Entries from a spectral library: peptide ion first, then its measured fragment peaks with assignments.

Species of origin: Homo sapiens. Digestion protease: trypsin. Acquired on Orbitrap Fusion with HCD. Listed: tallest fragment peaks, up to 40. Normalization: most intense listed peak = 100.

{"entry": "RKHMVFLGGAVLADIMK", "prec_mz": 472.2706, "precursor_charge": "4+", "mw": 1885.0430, "mz": [130.09,143.12,147.11,157.13,171.11,175.12,185.13,185.17,201.12,217.14,233.17,246.16,278.15,300.16,314.69,369.70,383.71,385.24,388.23,391.24,413.24,419.23,444.29,457.25,475.77,492.76,499.78,506.27,513.79,531.33,535.31,549.31,577.30,607.34,628.38,652.38,690.39,775.45,1069.61,1097.60], "y": [18,28,39,13,33,10,14,11,23,16,20,13,56,78,47,9,11,14,23,26,17,25,10,12,12,16,13,33,32,36,21,58,82,11,100,11,71,33,10,15], "ion": ["y(1)-NH3","LG-CO internal","y(1)","LA-CO internal","LG internal","","LA internal","","","","","","y(2)","LAD internal","","","","","","y(3)","LADI internal","","","","","","","y(4)","b(9)++","","y(11)-H2O++","b(10)++","y(5)","","","b(5)","y(6)","","y(11)-H2O","b(10)"]}
How sure: 0.99